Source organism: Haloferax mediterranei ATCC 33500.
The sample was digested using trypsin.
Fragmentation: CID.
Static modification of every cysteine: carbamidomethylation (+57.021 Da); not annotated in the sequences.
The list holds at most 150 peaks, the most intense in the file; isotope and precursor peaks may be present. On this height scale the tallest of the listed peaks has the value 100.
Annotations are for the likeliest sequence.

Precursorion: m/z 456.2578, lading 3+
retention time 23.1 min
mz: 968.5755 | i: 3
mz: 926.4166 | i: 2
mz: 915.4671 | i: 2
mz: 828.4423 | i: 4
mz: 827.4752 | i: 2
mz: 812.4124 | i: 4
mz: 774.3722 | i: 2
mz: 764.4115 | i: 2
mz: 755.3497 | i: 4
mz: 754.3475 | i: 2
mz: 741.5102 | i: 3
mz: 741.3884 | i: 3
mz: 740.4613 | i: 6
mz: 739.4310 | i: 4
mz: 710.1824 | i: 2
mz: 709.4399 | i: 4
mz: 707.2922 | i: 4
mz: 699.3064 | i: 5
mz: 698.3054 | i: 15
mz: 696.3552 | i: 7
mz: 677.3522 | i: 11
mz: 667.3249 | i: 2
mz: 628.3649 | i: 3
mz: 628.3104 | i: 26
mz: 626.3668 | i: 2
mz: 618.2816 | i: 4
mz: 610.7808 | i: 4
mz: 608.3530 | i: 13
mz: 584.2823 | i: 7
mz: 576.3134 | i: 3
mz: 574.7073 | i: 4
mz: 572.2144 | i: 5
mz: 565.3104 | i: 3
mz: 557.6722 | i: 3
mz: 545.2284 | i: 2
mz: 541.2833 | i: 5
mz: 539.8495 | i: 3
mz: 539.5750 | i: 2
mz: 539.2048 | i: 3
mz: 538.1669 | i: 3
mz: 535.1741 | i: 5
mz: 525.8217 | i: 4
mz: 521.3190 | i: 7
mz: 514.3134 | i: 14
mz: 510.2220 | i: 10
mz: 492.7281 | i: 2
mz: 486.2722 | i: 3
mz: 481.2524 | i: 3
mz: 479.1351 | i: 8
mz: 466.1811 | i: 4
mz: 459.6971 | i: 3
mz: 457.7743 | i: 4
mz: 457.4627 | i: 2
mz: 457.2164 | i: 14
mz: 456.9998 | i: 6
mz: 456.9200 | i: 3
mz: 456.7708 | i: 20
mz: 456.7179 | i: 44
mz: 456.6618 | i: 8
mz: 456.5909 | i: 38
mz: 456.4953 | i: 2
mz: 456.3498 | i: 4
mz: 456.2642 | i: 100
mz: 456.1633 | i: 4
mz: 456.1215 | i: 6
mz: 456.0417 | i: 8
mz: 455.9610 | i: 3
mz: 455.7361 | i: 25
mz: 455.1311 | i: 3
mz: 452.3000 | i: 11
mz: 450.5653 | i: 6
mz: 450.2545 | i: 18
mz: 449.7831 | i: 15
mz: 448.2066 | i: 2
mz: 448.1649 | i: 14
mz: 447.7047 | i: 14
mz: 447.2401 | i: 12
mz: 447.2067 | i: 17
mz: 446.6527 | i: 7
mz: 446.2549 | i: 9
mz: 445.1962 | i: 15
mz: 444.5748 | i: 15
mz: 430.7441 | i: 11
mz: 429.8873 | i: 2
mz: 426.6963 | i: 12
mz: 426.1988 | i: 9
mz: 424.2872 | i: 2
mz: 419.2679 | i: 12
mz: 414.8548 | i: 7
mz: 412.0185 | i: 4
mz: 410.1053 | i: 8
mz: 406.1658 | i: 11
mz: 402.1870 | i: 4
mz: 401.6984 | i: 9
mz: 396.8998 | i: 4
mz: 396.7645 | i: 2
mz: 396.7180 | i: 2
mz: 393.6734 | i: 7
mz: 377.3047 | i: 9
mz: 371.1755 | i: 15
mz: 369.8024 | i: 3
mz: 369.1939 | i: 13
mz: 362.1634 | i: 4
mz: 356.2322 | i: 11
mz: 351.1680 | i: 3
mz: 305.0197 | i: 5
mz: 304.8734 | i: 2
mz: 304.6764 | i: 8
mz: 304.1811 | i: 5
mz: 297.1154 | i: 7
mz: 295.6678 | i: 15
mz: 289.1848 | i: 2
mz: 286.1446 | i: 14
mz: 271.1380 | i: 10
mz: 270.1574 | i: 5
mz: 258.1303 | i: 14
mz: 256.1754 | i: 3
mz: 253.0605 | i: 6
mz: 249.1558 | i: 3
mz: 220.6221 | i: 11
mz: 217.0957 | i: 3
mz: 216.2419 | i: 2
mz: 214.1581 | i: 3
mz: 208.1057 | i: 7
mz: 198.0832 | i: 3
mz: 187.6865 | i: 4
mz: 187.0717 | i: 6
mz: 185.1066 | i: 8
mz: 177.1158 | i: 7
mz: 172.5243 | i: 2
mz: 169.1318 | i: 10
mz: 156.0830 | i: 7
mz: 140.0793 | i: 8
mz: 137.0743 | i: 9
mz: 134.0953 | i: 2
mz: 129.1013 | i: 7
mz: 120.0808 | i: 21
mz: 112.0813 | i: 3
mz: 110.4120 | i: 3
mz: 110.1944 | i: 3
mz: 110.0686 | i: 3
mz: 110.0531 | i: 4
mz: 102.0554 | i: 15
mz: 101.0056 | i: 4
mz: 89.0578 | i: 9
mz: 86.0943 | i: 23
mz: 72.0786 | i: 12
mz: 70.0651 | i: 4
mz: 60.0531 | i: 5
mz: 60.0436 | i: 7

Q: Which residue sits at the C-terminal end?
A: Arginine [R].

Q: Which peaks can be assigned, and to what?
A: 60.0436 (immonium S) | 70.0651 (immonium P) | 72.0786 (immonium V) | 86.0943 (immonium L/I) | 110.0686 (immonium H) | 120.0808 (b2-NH3++) | 177.1158 (b3++) | 185.1066 (y3++) | 220.6221 (y4++) | 256.1754 (b2) | 304.6764 (b6-H2O++) | 369.1939 (y3) | 450.2545 (precursor-H2O+++) | 452.3000 (b4) | 521.3190 (b5-H2O) | 541.2833 (y5) | 608.3530 (b6-H2O) | 626.3668 (b6) | 628.3104 (y6) | 741.3884 (y7) | 828.4423 (y8) | 915.4671 (y9)

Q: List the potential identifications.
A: RVPVSSLSTAHGR
Confidence: very high, 99%

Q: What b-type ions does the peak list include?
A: b2, b3, b4 and b6.

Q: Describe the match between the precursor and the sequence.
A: +2.8 ppm, based on a calculated m/z of 456.2565.